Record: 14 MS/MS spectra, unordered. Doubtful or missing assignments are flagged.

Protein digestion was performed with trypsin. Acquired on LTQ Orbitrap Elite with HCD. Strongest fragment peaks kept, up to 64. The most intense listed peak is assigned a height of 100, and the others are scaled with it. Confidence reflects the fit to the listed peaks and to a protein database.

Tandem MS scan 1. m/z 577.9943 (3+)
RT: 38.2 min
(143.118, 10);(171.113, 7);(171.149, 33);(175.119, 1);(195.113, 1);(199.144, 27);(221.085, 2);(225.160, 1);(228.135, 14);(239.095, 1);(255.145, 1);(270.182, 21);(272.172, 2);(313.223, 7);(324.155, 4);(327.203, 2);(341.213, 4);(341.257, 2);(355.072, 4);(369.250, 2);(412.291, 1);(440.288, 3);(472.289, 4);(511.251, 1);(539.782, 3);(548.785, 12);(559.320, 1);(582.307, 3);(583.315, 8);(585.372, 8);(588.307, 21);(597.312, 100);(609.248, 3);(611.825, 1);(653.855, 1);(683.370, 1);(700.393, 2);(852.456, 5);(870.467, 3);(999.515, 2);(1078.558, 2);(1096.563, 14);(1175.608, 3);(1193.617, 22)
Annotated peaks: 175.119 is y1 | 1078.558 is y9 | 539.782 is y9(2+) | 1175.608 is y10 | 588.307 is y10(2+) | 228.135 is b2 | 341.213 is b3 | 327.203 is b6(2+) | 313.223 is a3
Likeliest peptide: LNLKSPVFSQNQTVR as its M+1 isotope
P(correct): 0.45
Runners-up: GVLGVPLANRHSREAR, probability 0.20
The fragments do not clearly separate these candidates.

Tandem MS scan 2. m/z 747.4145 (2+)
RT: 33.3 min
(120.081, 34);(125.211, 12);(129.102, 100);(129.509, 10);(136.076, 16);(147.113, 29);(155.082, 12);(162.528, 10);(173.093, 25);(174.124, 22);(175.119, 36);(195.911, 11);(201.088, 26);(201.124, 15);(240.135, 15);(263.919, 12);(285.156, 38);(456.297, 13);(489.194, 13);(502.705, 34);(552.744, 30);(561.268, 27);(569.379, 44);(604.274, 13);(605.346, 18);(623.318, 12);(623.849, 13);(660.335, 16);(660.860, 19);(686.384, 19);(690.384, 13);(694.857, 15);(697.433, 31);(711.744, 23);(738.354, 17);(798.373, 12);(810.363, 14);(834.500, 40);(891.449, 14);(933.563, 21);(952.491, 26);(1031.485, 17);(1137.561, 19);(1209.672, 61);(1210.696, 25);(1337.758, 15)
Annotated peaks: 175.119 is y1 | 569.379 is y5 | 697.433 is y6 | 834.500 is y7 | 933.563 is y8 | 1209.672 is y10 | 605.346 is y10(2+) | 285.156 is b2 | 561.268 is b4 | 660.335 is b5 | 660.860 is y11-NH3(2+) | 129.102 is a1 | 120.081 is imm(F)
Likeliest peptide: [Carbamidomethyl]-VQFEVHQPLIAR
P(correct): 0.70

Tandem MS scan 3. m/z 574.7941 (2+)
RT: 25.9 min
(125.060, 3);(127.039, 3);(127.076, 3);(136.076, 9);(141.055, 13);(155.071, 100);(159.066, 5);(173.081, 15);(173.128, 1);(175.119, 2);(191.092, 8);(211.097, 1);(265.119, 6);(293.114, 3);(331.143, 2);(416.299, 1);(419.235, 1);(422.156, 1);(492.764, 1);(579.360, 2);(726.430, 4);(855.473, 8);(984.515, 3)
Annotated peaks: 175.119 is y1 | 416.299 is y3 | 579.360 is y4 | 726.430 is y5 | 855.473 is y6 | 984.515 is y7 | 492.764 is y7(2+) | 293.114 is b2 | 422.156 is b3 | 419.235 is y6-H2O(2+) | 265.119 is a2 | 136.076 is imm(Y)
Likeliest peptide: YEEFYLKR as its M+1 isotope
P(correct): 0.99

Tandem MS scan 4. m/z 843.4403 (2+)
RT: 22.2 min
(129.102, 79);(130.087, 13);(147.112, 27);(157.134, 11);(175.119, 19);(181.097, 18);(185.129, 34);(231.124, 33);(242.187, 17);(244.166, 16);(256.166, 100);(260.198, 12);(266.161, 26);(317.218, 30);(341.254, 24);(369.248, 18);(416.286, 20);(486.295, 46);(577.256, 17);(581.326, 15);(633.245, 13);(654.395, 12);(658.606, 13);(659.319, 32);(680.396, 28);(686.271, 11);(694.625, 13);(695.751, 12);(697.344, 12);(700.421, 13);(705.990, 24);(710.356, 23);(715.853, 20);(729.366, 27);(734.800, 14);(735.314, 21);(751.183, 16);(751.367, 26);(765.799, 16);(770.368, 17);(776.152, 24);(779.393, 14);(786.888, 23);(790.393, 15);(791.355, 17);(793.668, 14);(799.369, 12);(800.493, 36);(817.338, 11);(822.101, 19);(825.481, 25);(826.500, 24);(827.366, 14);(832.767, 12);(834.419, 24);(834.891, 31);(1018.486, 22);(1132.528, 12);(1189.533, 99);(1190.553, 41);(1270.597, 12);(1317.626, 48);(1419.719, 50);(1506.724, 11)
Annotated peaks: 147.112 is y1 | 260.198 is y2 | 317.218 is y3 | 416.286 is y4 | 1132.528 is y10 | 1189.533 is y11 | 1317.626 is y12 | 659.319 is y12(2+) | 715.853 is y13(2+) | 751.367 is y14(2+) | 786.888 is y15(2+) | 185.129 is b2 | 256.166 is b3 | 369.248 is b4 | 1270.597 is b12 | 129.102 is y1-H2O | 130.087 is y1-NH3 | 242.187 is y2-H2O | 157.134 is a2 | 341.254 is a4 | 834.419 is parent-H2O(2+)
Likeliest peptide: IAALKGDNEDQN[Deamidated]VGIK
P(correct): 0.50
Runners-up: IAALKGDNEDQ[Deamidated]NVGIK, probability 0.30; IAALKGDN[Deamidated]EDQNVGIK, probability 0.15
The site of the modification is ambiguous.

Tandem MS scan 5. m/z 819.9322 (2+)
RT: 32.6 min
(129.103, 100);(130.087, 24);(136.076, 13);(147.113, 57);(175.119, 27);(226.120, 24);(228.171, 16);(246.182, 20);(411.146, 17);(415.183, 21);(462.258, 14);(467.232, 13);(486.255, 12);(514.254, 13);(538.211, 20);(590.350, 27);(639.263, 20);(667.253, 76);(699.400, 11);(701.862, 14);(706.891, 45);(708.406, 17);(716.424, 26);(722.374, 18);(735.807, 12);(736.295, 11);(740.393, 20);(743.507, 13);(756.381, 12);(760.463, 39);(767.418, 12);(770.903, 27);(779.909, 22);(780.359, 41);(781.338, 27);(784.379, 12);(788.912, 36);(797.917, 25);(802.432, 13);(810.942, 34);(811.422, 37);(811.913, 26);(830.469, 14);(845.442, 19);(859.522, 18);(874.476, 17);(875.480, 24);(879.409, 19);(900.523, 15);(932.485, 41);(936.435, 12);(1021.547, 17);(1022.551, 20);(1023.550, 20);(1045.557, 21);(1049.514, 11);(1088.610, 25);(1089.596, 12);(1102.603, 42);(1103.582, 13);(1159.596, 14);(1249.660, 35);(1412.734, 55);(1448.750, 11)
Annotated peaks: 147.113 is y1 | 246.182 is y2 | 462.258 is y4 | 590.350 is y5 | 760.463 is y7 | 859.522 is y8 | 415.183 is b4 | 514.254 is b5 | 667.253 is b6 | 879.409 is b8 | 936.435 is b9 | 1049.514 is b10 | 130.087 is y1-NH3 | 228.171 is y2-H2O | 1159.596 is b11-H2O | 129.103 is a2 | 486.255 is a5 | 639.263 is a6 | 811.422 is parent-NH3(2+)
Likeliest peptide: VGEEVEIVGIKDTVK plus an aluminium ion in place of three protons (+23.958 Da), site not determined
P(correct): 0.90

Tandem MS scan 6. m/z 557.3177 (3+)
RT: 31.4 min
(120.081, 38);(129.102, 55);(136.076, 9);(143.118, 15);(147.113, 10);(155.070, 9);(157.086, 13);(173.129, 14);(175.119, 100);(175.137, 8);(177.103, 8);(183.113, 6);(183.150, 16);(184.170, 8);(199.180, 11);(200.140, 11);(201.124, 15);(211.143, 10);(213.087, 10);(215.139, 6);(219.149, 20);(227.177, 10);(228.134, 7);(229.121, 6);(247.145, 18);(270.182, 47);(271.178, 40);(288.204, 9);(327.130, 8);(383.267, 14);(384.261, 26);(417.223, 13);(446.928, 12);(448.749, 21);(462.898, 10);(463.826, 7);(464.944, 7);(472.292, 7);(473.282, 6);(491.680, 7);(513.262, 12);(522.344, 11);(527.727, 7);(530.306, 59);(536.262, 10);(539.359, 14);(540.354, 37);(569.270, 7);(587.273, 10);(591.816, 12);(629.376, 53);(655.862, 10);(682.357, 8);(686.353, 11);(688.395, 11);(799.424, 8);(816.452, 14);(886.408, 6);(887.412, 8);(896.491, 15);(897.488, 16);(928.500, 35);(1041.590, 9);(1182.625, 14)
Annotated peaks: 175.119 is y1 | 417.223 is y3 | 530.306 is y4 | 629.376 is y5 | 1182.625 is y11 | 591.816 is y11(2+) | 655.862 is y12(2+) | 247.145 is b2 | 928.500 is b9 | 896.491 is y8-NH3 | 448.749 is y8-NH3(2+) | 219.149 is a2 | 327.130 is internal-PGN[Deamidated]G | 120.081 is imm(F) | 897.488 is y8-NH3+i
Likeliest peptide: VFIKPGN[Deamidated]GNIVINQR
P(correct): 0.80
Runners-up: VFIKPGNGN[Deamidated]IVINQR, probability 0.20
The site of the modification is ambiguous.

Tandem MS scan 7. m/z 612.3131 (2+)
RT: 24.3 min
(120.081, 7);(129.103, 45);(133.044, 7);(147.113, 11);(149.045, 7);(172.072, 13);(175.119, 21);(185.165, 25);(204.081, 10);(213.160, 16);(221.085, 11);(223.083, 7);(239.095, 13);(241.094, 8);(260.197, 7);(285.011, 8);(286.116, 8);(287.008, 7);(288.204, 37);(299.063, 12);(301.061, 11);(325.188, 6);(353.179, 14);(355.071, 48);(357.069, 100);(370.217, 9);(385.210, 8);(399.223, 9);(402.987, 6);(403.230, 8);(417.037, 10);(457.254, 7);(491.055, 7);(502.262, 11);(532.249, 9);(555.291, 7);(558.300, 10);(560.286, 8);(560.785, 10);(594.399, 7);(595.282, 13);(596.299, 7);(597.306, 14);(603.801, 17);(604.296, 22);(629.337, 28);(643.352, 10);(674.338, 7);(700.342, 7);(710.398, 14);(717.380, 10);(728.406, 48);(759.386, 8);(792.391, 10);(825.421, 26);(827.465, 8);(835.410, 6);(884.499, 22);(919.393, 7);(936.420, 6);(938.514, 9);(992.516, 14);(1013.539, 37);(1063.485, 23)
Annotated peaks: 175.119 is y1 | 288.204 is y2 | 403.230 is y3 | 597.306 is y4 | 710.398 is y5 | 825.421 is y6 | 938.514 is y7 | 555.291 is y9(2+) | 172.072 is b2 | 286.116 is b3 | 936.420 is b8 | 919.393 is b8-NH3 | 603.801 is parent-NH3(2+)
Likeliest peptide: NGNIDLH[Carbamidomethyl]DLR
P(correct): 0.75

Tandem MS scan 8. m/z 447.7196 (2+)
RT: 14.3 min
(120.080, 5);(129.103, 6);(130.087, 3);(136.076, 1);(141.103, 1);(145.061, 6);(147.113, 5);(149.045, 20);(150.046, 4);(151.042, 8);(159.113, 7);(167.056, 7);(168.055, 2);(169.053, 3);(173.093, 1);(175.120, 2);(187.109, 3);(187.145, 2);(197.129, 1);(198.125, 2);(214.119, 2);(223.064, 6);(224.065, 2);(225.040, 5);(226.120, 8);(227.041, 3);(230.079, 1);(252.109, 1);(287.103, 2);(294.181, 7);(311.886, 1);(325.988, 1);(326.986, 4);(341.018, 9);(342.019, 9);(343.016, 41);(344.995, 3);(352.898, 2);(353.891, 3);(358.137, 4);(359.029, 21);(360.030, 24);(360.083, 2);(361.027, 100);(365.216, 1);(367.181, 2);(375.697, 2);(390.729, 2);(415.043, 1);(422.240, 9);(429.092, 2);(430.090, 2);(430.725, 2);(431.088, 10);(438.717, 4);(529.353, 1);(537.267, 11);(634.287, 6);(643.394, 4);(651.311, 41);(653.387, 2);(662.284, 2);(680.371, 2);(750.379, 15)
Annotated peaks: 147.113 is y1 | 294.181 is y2 | 365.216 is y3 | 422.240 is y4 | 537.267 is y5 | 651.311 is y6 | 750.379 is y7 | 375.697 is y7(2+) | 145.061 is b2 | 129.103 is y1-H2O | 130.087 is y1-NH3 | 634.287 is y6-NH3 | 367.181 is y7-NH3(2+) | 226.120 is b3-H2O | 438.717 is parent-H2O(2+) | 358.137 is internal-NN[Deamidated]GA | 120.080 is imm(F)
Likeliest peptide: GSVNN[Deamidated]GAFK
P(correct): 0.99

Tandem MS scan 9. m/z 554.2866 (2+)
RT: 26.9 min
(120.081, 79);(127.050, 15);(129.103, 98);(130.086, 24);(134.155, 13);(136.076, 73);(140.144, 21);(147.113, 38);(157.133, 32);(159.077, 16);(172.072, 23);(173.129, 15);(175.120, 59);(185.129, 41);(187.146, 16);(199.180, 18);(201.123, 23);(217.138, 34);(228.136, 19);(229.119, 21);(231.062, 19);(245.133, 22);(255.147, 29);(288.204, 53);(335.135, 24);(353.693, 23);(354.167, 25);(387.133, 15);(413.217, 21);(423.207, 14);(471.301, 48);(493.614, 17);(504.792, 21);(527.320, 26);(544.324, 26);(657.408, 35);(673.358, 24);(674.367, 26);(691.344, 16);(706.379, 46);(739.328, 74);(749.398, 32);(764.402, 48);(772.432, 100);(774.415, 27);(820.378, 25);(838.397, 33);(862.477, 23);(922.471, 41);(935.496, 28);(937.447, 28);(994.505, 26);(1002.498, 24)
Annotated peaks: 175.120 is y1 | 288.204 is y2 | 544.324 is y4 | 657.408 is y5 | 772.432 is y6 | 935.496 is y7 | 172.072 is b2 | 335.135 is b3 | 136.076 is imm(Y)
Likeliest peptide: NGYDLQQLR as its M+1 isotope
P(correct): 0.99

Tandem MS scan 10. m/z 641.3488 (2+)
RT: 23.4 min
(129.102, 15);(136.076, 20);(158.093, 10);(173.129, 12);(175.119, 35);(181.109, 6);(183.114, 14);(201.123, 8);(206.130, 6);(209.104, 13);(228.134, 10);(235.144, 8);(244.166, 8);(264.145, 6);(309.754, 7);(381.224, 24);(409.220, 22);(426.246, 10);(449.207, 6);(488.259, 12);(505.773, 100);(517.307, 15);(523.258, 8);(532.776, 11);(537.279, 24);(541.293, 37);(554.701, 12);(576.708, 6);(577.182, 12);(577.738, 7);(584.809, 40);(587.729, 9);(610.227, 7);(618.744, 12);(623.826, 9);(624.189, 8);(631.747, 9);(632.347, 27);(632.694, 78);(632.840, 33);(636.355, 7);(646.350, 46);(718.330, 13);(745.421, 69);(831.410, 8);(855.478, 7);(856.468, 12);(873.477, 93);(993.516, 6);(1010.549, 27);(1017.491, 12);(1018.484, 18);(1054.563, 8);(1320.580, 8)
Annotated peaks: 175.119 is y1 | 517.307 is y4 | 646.350 is y5 | 745.421 is y6 | 873.477 is y7 | 1010.549 is y8 | 505.773 is y8(2+) | 541.293 is y9(2+) | 584.809 is y10(2+) | 201.123 is b2 | 409.220 is b4 | 537.279 is b5 | 636.355 is b6 | 158.093 is y1-NH3 | 855.478 is y7-H2O | 993.516 is y8-NH3 | 532.776 is y9-NH3(2+) | 183.114 is b2-H2O | 173.129 is a2 | 244.166 is a3 | 381.224 is a4 | 632.347 is parent-H2O(2+) | 632.840 is parent-NH3(2+) | 181.109 is internal-AH-CO | 209.104 is internal-AH | 228.134 is internal-QV
Likeliest peptide: LSAHQVQ[Deamidated]QTLR
P(correct): 0.95

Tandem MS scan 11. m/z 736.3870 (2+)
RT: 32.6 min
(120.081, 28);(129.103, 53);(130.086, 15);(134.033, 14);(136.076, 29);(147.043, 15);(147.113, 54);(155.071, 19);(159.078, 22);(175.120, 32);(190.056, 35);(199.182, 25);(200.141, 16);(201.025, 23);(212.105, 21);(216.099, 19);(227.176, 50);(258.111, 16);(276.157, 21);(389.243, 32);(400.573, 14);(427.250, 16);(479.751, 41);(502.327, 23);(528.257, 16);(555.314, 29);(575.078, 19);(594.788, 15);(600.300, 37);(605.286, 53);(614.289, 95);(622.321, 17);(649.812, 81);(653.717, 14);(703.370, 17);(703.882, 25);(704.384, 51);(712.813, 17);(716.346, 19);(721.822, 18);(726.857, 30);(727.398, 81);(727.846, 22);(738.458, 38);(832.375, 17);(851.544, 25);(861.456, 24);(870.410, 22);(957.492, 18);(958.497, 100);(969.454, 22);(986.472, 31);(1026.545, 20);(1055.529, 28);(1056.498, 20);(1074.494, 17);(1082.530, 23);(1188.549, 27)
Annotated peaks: 147.113 is y1 | 276.157 is y2 | 389.243 is y3 | 502.327 is y4 | 738.458 is y6 | 851.544 is y7 | 159.078 is b2 | 969.454 is b9 | 1082.530 is b10 | 129.103 is y1-H2O | 130.086 is y1-NH3 | 555.314 is y9-NH3(2+) | 212.105 is b3-H2O
Likeliest peptide: GTADQM[Oxidation]LHVLLEK as its M+1 isotope
P(correct): 0.99

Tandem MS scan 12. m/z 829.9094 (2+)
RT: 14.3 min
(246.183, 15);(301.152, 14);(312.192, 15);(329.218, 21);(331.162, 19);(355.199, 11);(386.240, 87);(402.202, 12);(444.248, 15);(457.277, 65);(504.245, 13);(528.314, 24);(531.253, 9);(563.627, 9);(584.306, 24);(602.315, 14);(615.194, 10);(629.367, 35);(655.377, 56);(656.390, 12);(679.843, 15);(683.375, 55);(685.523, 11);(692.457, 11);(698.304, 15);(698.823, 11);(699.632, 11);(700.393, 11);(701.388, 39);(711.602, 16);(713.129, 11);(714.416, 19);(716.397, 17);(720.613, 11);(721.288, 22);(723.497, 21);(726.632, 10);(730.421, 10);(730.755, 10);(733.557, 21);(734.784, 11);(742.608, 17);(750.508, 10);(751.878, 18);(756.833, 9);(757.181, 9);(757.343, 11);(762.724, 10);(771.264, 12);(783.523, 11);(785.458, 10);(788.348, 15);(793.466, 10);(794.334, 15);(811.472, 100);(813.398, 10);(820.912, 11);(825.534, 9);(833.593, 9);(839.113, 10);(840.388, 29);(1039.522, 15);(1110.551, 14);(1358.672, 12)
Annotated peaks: 840.388 is y7 | 1039.522 is y9 | 1110.551 is y10 | 1358.672 is y12 | 679.843 is y12(2+) | 301.152 is b4 | 402.202 is b5 | 531.253 is b6-H2O | 820.912 is parent-H2O(2+)
Likeliest peptide: SGGVTFAAKPQDHSQ[Deamidated]K
P(correct): 0.30
Runners-up: SGGVTFAAKPQ[Deamidated]DHSQK, probability 0.30
The site of the modification is ambiguous.

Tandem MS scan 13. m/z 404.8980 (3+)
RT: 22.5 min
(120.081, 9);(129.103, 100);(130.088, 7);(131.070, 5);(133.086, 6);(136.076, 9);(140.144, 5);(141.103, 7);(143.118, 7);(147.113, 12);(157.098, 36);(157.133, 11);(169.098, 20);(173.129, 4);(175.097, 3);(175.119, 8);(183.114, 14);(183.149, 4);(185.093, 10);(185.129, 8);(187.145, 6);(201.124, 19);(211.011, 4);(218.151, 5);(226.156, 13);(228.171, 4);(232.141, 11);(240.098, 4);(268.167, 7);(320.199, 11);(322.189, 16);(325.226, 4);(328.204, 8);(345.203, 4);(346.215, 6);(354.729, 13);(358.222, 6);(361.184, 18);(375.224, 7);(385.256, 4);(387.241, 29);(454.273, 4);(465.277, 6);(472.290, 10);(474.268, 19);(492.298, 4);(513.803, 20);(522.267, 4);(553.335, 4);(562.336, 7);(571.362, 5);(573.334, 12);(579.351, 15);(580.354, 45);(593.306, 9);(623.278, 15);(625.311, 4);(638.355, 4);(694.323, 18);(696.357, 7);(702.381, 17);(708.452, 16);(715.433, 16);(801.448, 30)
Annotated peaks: 175.119 is y1 | 232.141 is y2 | 361.184 is y3 | 474.268 is y4 | 573.334 is y5 | 702.381 is y6 | 801.448 is y7 | 465.277 is y8(2+) | 513.803 is y9(2+) | 562.336 is y10(2+) | 375.224 is y10(3+) | 185.093 is b2 | 638.355 is b6 | 157.098 is a2 | 325.226 is internal-PKV | 553.335 is internal-PKVEV
Likeliest peptide: SPPKVEVLEGR as its M+2 isotope
P(correct): 0.99

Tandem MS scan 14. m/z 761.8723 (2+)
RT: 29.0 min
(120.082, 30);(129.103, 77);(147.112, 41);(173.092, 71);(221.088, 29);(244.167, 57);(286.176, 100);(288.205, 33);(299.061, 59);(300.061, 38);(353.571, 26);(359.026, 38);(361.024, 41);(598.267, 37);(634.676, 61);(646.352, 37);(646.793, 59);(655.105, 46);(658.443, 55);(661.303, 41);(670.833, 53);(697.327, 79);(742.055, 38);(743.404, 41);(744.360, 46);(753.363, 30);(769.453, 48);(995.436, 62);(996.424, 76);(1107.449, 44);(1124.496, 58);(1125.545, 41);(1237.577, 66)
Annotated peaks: 147.112 is y1 | 661.303 is y6 | 996.424 is y9 | 1124.496 is y10 | 1237.577 is y11 | 173.092 is b2 | 286.176 is b3 | 129.103 is y1-H2O | 1107.449 is y10-NH3 | 753.363 is parent-NH3(2+)
Likeliest peptide: TALLQGYN[Deamidated]AEDAQK
P(correct): 0.65
Runners-up: TALLQGYNAEDAQ[Deamidated]K, probability 0.15; TALLQ[Deamidated]GYNAEDAQK, probability 0.05
The site of the modification is ambiguous.